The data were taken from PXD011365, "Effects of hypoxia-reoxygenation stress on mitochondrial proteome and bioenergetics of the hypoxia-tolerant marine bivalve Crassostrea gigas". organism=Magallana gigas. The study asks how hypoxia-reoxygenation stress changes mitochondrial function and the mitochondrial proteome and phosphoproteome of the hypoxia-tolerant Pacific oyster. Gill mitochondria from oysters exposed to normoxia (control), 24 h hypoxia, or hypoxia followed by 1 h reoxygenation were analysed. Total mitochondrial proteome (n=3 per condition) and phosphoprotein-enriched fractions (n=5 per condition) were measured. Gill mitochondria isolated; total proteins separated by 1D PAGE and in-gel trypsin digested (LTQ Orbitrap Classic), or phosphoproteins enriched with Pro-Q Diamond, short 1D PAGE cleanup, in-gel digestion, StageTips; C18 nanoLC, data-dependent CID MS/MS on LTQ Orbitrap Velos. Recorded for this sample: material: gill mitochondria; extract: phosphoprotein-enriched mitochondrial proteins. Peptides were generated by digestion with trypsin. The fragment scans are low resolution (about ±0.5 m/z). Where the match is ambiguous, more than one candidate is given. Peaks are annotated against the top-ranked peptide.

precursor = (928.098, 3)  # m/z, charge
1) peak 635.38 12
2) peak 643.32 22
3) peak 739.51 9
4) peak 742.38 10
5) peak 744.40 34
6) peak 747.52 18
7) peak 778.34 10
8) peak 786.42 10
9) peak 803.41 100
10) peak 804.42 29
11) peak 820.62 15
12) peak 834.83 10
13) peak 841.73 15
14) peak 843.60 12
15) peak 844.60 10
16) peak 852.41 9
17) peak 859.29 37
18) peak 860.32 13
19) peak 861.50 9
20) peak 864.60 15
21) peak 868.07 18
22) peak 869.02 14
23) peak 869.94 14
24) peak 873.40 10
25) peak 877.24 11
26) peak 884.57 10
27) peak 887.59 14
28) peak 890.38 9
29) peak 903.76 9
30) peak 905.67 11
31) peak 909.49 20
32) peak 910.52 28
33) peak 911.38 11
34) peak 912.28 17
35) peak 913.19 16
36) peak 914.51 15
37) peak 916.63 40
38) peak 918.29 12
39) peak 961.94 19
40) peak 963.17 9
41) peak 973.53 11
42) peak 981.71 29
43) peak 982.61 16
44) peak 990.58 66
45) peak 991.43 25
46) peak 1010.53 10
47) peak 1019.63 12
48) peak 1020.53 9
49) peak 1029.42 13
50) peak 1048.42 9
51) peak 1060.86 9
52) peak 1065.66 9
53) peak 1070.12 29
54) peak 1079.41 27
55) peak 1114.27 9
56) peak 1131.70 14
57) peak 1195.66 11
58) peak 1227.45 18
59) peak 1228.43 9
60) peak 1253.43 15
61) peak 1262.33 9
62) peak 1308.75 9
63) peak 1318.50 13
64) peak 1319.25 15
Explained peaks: y5 (635.38) | y7 (803.41) | y9 (1079.41) | y10 (1253.43) | y13++ (778.34) | y14++ (834.83) | b6 (742.38) | b10 (1114.27) | b11 (1227.45) | b15++ (852.41) | b17++ (990.58) | b20++ (1131.70) | b21++ (1195.66) | b23++ (1318.50) | y7 13C (804.42) | b11 13C (1228.43)
Best hit: AYHEQLSVGEITNSC[+71.0371]FEPANQM[+15.9949]VK - 0.40